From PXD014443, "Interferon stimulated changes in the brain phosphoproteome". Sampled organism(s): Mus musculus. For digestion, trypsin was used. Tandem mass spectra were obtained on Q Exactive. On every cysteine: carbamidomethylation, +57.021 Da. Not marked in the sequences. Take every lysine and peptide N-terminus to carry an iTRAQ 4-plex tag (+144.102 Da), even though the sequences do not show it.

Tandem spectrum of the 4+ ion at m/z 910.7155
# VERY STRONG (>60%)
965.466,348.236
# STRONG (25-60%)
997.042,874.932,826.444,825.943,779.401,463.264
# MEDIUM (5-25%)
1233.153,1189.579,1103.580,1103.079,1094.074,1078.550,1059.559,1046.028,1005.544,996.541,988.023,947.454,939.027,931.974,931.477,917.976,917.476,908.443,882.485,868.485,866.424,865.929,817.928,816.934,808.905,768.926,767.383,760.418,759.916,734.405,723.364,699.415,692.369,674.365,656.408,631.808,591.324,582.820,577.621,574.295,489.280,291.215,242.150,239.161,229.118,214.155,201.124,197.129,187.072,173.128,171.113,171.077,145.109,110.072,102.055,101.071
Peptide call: RAQRPNS[Phospho]LDLSATNILDGSSIQIGESTQDGK (fairly high)
Modifications: phosphorylation on S7
Theoretical neutral mass: 3638.8145 Da
Bond coverage: 16 of 30
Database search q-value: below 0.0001
From protein: Bone morphogenetic protein receptor type-2 (Bmpr2, O35607)
Location: 934-964
Observed mass: 3638.833 Da
Order not fixed by the main ion series: R1-R4, P5-L8, L10-A12, T13-N14, D17-Q22
Matched peaks:
| m/z | ion |
|---|---|
| 348.236 | y2 |
| 965.466 | y8 |
| 874.932 | b14^2 |
| 826.444 | b14-H3PO4^2 13C |
| 825.943 | b14-H3PO4^2 |
| 997.042 | b17-H3PO4^2 13C |
| 463.264 | y3 |
| 779.401 | y6 |
| 996.541 | b17-H3PO4^2 |
| 931.974 | b15^2 13C |
| 692.369 | y5 |
| 291.215 | y1 |
| 1078.550 | y9 |
| 101.071 | imm(Q) |
| 908.443 | y7 |
| 882.485 | b15-H3PO4^2 |
| 931.477 | b15^2 |
| 574.295 | b8^2 |
| 591.324 | y4 |
| 582.820 | b9-H3PO4^2 |
| 808.905 | b13-H2O^2 |
| 242.150 | internal-IQ |
| 145.109 | whole tag |
| 173.128 | internal-LS-CO |
| 1189.579 | y10-NH3 |
| 939.027 | b16-H3PO4^2 |
| 102.055 | imm(E) |
| 187.072 | internal-GE |
| 947.454 | y8-H2O |
| 656.408 | b4 |
| 201.124 | internal-LS |
| 768.926 | b13-H3PO4^2 |
| 631.808 | b9^2 |
| 866.424 | b14-NH3^2 |
| 214.155 | internal-IQ-CO |
| 988.023 | b16^2 |
| 229.118 | internal-LD |
| 865.929 | b14-H2O^2 |
| 171.113 | internal-IG |
| 674.365 | y5-H2O |
| 767.383 | b12^2 |